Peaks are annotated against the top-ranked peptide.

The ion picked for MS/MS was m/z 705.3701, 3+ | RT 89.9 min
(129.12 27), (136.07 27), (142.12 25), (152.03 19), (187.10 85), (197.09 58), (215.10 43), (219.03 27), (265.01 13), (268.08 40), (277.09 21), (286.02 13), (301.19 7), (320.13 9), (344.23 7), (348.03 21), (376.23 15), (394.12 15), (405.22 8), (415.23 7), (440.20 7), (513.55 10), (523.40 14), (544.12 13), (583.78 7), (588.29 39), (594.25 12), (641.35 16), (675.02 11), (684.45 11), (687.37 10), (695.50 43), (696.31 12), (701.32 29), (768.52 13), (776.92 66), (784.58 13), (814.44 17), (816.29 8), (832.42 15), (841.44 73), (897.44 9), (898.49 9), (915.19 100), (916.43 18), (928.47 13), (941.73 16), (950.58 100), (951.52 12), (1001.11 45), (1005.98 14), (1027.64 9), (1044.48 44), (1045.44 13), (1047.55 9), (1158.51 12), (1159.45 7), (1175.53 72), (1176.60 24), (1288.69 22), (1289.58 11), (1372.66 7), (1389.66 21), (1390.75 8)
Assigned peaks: y6 701.32, y7 814.44, y9 1044.48, y10 1175.53, y11 1288.69, y12 1389.66, y12^2+ 695.50, y13^2+ 776.92, y14^2+ 841.44, y15^2+ 915.19, y16^2+ 950.58, y17^2+ 1001.11, b2 215.10, b3 286.02, y1-H2O 129.12, y3-NH3 301.19, y8-H2O 897.44, y10-NH3 1158.51, y12-NH3 1372.66, y14-H2O^2+ 832.42, b2-H2O 197.09, b3-H2O 268.08, b5-H2O 544.12, a2 187.10, a4 405.22, y5 or y10^2+ 588.29, Y immonium 136.07, y9 13C 1045.44, y10-NH3 13C 1159.45, y10 13C 1176.60, y11 13C 1289.58, y12 13C 1390.75
First choice: LTAFEYTIMETLIRNNGK
Confidence in the match: high, 99%
Modifications: none | Molecular formula: C94H152N24O29S | Error: +0.3 ppm | Matched intensity: 72% | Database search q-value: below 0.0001 | Precursor neutral mass: 2113.088 Da

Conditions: The sample was digested using trypsin. Fragment spectra were generated by HCD and measured on Orbitrap Fusion. Fragment tolerance: 0.5 m/z.